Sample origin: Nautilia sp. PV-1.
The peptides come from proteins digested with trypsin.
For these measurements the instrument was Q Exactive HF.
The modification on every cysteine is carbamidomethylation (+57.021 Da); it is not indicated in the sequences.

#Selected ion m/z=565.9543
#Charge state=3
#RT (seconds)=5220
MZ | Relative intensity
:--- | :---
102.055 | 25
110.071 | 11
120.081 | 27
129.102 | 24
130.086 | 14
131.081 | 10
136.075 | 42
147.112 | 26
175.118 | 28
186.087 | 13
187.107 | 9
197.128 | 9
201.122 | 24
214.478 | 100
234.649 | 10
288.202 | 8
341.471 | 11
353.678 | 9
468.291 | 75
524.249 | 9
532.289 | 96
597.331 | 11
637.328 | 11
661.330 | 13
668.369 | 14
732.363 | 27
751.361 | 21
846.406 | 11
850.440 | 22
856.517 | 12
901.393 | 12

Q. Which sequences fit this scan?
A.
1. ASDLHLNVNAEPM[+15.9949]LR - very strong

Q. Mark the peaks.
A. y1+ at 175.118, y2+ at 288.202, y4+ at 532.289, y5+ at 661.330, y6+ at 732.363, y7+ at 846.406, b5+ at 524.249, b6+ at 637.328, b7+ at 751.361, b8+ at 850.440, y4-CH4SO+ at 468.291, y5-CH4SO+ at 597.331, y6-CH4SO+ at 668.369, a2+ at 131.081, imm. E at 102.055, imm. H at 110.071

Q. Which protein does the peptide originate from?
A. Twitching motility protein (NAMH_1143, B9LA81, Nautilia profundicola), residues 19 to 33.

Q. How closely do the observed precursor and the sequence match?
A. m/z (calc) = 565.9543; error = 0.0 ppm.